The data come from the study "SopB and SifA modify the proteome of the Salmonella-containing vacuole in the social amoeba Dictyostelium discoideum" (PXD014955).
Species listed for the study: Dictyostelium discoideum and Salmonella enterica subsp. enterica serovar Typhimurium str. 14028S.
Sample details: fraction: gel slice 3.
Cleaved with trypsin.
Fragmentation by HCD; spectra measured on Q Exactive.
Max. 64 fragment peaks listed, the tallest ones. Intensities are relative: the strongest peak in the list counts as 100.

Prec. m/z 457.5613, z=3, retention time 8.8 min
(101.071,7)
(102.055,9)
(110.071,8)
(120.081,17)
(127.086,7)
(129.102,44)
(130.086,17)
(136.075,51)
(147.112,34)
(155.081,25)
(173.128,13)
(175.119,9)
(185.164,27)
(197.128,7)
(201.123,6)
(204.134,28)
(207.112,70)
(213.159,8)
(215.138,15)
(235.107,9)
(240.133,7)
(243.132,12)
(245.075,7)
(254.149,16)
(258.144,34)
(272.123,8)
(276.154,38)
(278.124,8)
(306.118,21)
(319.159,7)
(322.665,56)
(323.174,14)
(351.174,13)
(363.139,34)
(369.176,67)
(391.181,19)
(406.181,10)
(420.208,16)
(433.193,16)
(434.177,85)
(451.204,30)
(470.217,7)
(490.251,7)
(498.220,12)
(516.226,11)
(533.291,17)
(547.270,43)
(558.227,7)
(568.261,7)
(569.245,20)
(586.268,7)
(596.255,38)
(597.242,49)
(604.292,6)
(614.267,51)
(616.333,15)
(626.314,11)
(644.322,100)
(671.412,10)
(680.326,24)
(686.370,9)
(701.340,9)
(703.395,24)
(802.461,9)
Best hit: QH(+57.02)GAYLPGVDEK (low); (+57.02)-QHGAYLPGVDEK (very low)
Positional isomers that this scan does not fully resolve.
Annotated peaks (best match): 644.322 (y(6)) | 434.177 (b(4)-NH3) | 207.112 (int AY-CO) | 369.176 (int PGVD) | 322.665 (y(6)(2+)) | 136.075 (immonium Y) | 614.267 (b(5)) | 597.242 (b(5)-NH3) | 129.102 (y(1)-H2O) | 547.270 (y(5)) | 596.255 (b(5)-H2O) | 276.154 (y(2)) | 363.139 (b(3)-NH3) | 147.112 (y(1)) | 258.144 (y(2)-H2O) | 451.204 (b(4)) | 155.081 (int PG) | 306.118 (b(2)-NH3) | 391.181 (y(3)) | 130.086 (y(1)-NH3) | 433.193 (b(4)-H2O) | 254.149 (int PGV) | 498.220 (int PGVDE) | 626.314 (y(6)-H2O) | 102.055 (immonium E) | 235.107 (int AY) | 110.071 (immonium H) | 272.123 (int GVD) | 490.251 (y(4)) | 586.268 (a(5)) | 127.086 (int PG-CO) | 245.075 (int DE) | 101.071 (a(1))